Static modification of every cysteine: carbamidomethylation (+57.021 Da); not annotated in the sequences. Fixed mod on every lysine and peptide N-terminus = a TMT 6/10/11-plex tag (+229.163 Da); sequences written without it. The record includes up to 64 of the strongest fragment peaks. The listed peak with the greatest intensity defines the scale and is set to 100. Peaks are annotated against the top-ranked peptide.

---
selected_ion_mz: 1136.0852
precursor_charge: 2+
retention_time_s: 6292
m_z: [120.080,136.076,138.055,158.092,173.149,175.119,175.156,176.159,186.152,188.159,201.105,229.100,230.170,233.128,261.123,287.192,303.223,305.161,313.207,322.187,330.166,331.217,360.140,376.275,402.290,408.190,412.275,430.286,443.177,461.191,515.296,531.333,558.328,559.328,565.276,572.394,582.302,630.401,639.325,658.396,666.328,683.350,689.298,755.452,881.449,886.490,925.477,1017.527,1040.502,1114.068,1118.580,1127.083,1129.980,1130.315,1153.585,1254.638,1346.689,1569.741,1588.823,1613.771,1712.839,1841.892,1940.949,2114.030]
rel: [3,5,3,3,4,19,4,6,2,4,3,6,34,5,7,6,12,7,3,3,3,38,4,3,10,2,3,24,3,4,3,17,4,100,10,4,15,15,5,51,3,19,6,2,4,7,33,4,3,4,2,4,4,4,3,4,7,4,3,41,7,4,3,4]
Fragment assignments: {"y1 +R": 175.119, "y2 +F": 322.187, "y4 +PY": 582.302, "y5 +T": 683.350, "y7 +LE": 925.477, "y8 +D": 1040.502, "y9 +L": 1153.585, "y10 +T": 1254.638, "y13 +PMM": 1613.771, "y14 +V": 1712.839, "y15 +E": 1841.892, "y16 +V": 1940.949, "b1 +T": 331.217, "b2 +V": 430.286, "b3 +E": 559.328, "b4 +V": 658.396, "b5 +P": 755.452, "b6 +M": 886.490, "b7 +M": 1017.527, "b8 +T": 1118.580, "b10 +LD": 1346.689, "b12 +LE": 1588.823, "y1-NH3": 158.092, "y2-NH3": 305.161, "y4-NH3": 565.276, "y5-NH3": 666.328, "b2-H2O": 412.275, "a1": 303.223, "a2": 402.290, "a3": 531.333, "a4": 630.401, "parent-H2O 2+": 1127.083, "PM-CO internal": 201.105, "PM internal": 229.100, "PY-CO internal": 233.128, "PY internal": 261.123, "TLD internal": 330.166, "PMM internal": 360.140, "PYF internal": 408.190, "PMMT internal": 461.191, "PMMTLD internal": 689.298, "imm(F)": 120.080, "imm(Y)": 136.076, "tag ion": 230.170}
Proposed peptides: {"TVEVPMMTLDLETPYFR": 0.99}
Modifications: only the fixed ones | Chemical formula: C100[13C]4H164N21[15N]O30S2 | Monoisotopic mass: 2270.1530 Da | Mass error: +1.3 ppm | Observed mass: 2270.156 Da

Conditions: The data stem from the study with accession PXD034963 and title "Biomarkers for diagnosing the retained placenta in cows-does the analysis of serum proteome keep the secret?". Biological source: Bos taurus. Sample conditions: material: serum; time: 12-24 h after calving; mixed groups: retained placenta and physiologic puerperium samples plus pooled internal standard. Protease for the digest: trypsin. Instrument | Q Exactive.